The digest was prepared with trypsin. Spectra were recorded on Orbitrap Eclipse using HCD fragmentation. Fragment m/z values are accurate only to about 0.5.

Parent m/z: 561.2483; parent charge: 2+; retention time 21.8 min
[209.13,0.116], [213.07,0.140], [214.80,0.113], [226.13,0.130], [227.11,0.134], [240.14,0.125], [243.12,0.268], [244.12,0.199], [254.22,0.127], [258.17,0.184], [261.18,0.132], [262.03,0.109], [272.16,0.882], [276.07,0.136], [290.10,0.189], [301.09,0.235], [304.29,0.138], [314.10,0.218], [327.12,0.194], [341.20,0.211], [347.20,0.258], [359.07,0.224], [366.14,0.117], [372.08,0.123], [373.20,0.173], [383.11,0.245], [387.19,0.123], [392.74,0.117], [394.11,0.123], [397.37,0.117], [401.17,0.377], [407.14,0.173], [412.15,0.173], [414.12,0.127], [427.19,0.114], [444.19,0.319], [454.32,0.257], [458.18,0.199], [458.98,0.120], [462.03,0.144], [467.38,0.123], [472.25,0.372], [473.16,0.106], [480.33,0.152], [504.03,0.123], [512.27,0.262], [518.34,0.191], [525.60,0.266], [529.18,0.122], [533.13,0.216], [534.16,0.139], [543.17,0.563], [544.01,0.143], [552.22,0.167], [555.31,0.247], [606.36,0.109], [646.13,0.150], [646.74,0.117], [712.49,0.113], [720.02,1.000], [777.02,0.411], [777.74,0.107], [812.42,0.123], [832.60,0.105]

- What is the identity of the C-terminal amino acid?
  Arginine (R)

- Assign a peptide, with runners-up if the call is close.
  ESQMLADGDR (90%)

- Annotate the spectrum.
  290.10 → y2
347.20 → y3
462.03 → y4
533.13 → y5
646.13 → y6
777.02 → y7
327.12 → b3-H2O
458.18 → b4-H2O
444.19 → y8-H2O²⁺ or y4-H2O
552.22 → prec-H2O²⁺

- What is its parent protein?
  Mitotic deacetylase associated SANT domain protein (Mideas, E9Q2I4), residues 401 to 410.

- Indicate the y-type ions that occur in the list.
  y2, y3, y4, y5, y6 and y7.

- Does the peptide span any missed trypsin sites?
  There are none.

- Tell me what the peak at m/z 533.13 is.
  m/z 533.13: y5, the last 5 residues (ADGDR), charge 1+.